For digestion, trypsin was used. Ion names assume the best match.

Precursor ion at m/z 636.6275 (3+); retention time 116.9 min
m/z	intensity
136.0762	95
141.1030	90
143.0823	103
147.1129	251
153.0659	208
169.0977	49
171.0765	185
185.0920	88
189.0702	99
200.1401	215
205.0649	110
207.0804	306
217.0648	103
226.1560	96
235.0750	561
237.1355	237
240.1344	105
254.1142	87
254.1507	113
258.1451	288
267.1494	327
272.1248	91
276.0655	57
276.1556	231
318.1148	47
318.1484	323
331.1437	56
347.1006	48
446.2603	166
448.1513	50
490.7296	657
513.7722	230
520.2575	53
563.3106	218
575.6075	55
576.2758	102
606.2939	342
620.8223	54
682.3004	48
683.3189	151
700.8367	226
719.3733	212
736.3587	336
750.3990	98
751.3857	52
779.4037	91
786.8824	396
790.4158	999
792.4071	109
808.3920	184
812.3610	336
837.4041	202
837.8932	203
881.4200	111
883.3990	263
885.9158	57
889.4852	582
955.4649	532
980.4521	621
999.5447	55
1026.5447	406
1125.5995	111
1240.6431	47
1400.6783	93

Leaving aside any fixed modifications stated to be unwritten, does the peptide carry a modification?
Yes, the peptide bears oxidation on M1, carbamidomethylation on C6 and carbamidomethylation on C13.

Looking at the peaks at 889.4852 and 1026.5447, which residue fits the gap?
Here the gap is 137.0595, a match for histidine (H) with its residue mass of 137.0589.

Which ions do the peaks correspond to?
y1 = 147.1129, y2 = 276.1556, y4 = 446.2603, y5 = 606.2939, y6 = 719.3733, y7 = 790.4158, y8 = 889.4852, y9 = 1026.5447, y9++ = 513.7722, y10 = 1125.5995, y10++ = 563.3106, y11 = 1240.6431, y11++ = 620.8223, y12 = 1400.6783, y12++ = 700.8367, y13++ = 736.3587, y14++ = 786.8824, y15++ = 837.4041, b2 = 235.0750, y2-H2O = 258.1451, b2-CH4SO = 171.0765, b2-H2O = 217.0648, b3-CH4SO = 272.1248, b3-H2O = 318.1148, a2 = 207.0804, internal VH = 237.1355, internal C[Carbamidomethyl]D = 276.0655, internal IC[Carbamidomethyl]G = 331.1437, internal AC[Carbamidomethyl]D = 347.1006, internal TAC[Carbamidomethyl]D = 448.1513

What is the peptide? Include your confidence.
- M[Oxidation]STTAC[Carbamidomethyl]DVHVAIC[Carbamidomethyl]GIEK - 0.99

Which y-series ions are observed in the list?
y1, y2, y4, y5, y6, y7, y8, y9, y10, y11, y12, y13, y14 and y15.

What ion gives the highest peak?
m/z 790.4158 = y7; the last 7 residues (AICGIEK), charge 1+.

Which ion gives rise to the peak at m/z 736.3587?
The ion observed at m/z 736.3587 is y13++. It represents the last 13 residues (ACDVHVAICGIEK), charge 2+.